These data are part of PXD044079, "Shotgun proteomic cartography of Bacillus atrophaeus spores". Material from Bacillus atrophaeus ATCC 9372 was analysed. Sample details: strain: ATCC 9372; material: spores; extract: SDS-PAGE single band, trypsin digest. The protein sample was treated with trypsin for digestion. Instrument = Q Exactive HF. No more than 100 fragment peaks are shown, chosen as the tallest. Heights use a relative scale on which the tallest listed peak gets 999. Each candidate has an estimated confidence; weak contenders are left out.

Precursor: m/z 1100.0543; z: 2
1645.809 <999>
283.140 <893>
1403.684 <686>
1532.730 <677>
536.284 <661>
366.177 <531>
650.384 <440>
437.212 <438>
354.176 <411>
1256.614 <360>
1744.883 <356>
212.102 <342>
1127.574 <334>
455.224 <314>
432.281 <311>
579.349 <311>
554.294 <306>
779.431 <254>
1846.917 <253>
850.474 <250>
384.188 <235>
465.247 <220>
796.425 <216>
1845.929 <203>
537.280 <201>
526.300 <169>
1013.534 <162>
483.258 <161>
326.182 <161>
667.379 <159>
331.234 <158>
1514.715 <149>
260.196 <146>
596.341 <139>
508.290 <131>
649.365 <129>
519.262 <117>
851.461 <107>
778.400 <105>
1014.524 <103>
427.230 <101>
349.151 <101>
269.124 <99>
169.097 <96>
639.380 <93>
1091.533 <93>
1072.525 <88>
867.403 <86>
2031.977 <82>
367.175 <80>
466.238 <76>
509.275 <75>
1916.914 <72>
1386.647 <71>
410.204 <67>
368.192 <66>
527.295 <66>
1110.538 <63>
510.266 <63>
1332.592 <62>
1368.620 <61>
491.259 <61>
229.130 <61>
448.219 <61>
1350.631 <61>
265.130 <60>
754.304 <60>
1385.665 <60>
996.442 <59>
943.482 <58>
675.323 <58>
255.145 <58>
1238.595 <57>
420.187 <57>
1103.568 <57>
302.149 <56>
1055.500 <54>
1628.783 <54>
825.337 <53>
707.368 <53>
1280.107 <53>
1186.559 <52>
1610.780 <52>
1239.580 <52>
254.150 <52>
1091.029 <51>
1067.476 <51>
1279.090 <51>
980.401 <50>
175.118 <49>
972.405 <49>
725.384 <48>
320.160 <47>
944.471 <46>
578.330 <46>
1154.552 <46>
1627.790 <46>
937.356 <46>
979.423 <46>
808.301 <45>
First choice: APNATVLEFENYAEAFTALK
Posterior probability: 0.99
Next best: none found
Mods: none
Calculated mass: 2198.0895 Da
Precursor mass error: +2.0 ppm
Matched intensity: 76%
Bonds covered: 17 of 19
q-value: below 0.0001
From protein: Glutamine ABC transporter (Glutamine-binding lipoprotein) (BATR1942_11435, A0ABM5LZH1)
Taxon: Bacillus atrophaeus
Residues the ladder does not order: A1-P2, L19-K20
Annotated peaks:
mz,ion
169.097,b2
212.102,internal-PN
255.145,a3
260.196,y2
265.130,b3-H2O
283.140,b3
302.149,internal-AFT-H2O
320.160,internal-AFT
326.182,a4
331.234,y3
349.151,internal-NYA
354.176,b4
384.188,internal-PNAT
427.230,a5
432.281,y4
437.212,b5-H2O
455.224,b5
483.258,internal-PNATV
526.300,a6
536.284,b6-H2O
554.294,b6
579.349,y5
596.341,internal-PNATVL
639.380,a7
649.365,b7-H2O
650.384,y6
667.379,b7
778.400,b8-H2O
779.431,y7
796.425,b8
850.474,y8
943.482,b9
1013.534,y9
1055.500,b10-NH3
1072.525,b10
1091.029,parent-H2O 2+
1091.533,parent-NH3 2+
1110.538,y10-NH3
1127.574,y10
1186.559,b11
1238.595,y11-H2O
1239.580,y11-NH3
1256.614,y11
1332.592,b12-NH3
1385.665,y12-H2O
1386.647,y12-NH3
1403.684,y12
1514.715,y13-H2O
1532.730,y13
1627.790,y14-H2O
1628.783,y14-NH3
1645.809,y14
1744.883,y15
1845.929,y16